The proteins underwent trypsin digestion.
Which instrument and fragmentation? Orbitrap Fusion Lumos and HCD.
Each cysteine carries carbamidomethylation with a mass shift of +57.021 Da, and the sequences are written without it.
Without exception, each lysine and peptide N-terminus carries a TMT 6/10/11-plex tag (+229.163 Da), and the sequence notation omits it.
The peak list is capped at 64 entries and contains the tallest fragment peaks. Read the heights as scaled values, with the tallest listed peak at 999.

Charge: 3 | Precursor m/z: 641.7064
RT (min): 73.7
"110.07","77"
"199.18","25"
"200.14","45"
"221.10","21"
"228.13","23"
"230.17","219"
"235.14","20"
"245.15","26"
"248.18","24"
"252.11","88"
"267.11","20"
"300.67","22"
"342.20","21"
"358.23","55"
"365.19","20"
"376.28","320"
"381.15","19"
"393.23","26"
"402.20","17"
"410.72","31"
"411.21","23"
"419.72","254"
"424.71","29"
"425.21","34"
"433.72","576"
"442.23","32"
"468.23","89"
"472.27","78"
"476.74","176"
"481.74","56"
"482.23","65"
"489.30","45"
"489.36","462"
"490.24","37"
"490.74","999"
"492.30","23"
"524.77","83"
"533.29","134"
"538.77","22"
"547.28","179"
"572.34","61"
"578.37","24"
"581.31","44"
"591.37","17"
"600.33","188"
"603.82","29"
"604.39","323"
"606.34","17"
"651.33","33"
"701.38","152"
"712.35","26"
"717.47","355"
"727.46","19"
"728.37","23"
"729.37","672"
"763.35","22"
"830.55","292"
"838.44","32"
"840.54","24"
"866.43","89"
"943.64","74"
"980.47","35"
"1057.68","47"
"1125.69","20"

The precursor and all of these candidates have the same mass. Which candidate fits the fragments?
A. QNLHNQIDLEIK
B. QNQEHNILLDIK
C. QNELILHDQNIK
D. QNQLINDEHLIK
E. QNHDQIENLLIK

Option B: QNQEHNILLDIK.

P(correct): 99%
Matched peaks: [(110.07, "Imm-H"), (200.14, "int. NI-CO"), (228.13, "int. NI"), (230.17, "intact tag"), (252.11, "int. HN"), (267.11, "int. EH"), (342.20, "int. LLD"), (358.23, "b1"), (365.19, "int. HNI"), (376.28, "y1"), (381.15, "int. EHN"), (424.71, "b5-H2O++"), (425.21, "b5-NH3++"), (433.72, "b5++"), (472.27, "b2"), (481.74, "b6-H2O++"), (482.23, "b6-NH3++"), (489.36, "y2"), (490.74, "b6++"), (538.77, "b7-NH3++"), (547.28, "b7++"), (572.34, "a3"), (600.33, "b3"), (603.82, "b8++"), (604.39, "y3"), (701.38, "a4"), (712.35, "b4-NH3"), (717.47, "y4"), (729.37, "b4"), (830.55, "y5"), (838.44, "a5"), (866.43, "b5"), (943.64, "y6"), (980.47, "b6"), (1057.68, "y7")]